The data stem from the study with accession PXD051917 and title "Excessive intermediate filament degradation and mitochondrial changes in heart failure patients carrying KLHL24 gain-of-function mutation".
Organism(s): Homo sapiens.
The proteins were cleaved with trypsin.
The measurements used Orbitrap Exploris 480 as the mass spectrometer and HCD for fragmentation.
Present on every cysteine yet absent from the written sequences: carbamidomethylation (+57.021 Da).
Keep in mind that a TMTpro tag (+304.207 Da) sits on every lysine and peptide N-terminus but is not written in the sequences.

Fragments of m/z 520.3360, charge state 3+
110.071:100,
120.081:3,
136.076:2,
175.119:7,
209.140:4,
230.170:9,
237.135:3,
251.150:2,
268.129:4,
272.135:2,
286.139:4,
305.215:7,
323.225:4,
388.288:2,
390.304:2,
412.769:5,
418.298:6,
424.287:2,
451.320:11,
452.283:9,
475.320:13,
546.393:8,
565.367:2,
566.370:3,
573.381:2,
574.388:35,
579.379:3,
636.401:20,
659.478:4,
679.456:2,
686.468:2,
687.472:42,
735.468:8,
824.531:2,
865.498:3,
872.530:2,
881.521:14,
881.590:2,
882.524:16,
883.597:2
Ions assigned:
- y1, 451.320
- y2, 579.379
- y3, 636.401
- y4, 735.468
- y5, 872.530
- b1, 418.298
- b2, 475.320
- b3, 574.388
- b4, 687.472
- b5, 824.531
- b5++, 412.769
- a1, 390.304
- a3, 546.393
- a4, 659.478
- int HV-CO, 209.140
- int HV, 237.135
- int LH, 251.150
- imm H, 110.071
- cleaved tag, 305.215
Peptide call: LGVLHVGQK
Confidence: 0.99
Close rivals: none
Modified residues: only the fixed ones
Theoretical neutral mass: 1557.9852 Da
Mass error: +0.6 ppm
Matched intensity: 75%
Cleavages seen: 8 of 8
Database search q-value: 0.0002
Protein: Phosphatidylinositol-3-phosphatase SAC1 (SACM1L, Q9NTJ5)
Protein positions: 415-423
Protein's organism: Homo sapiens
Precursor neutral mass: 1557.986 Da
Stretches of unproven order: none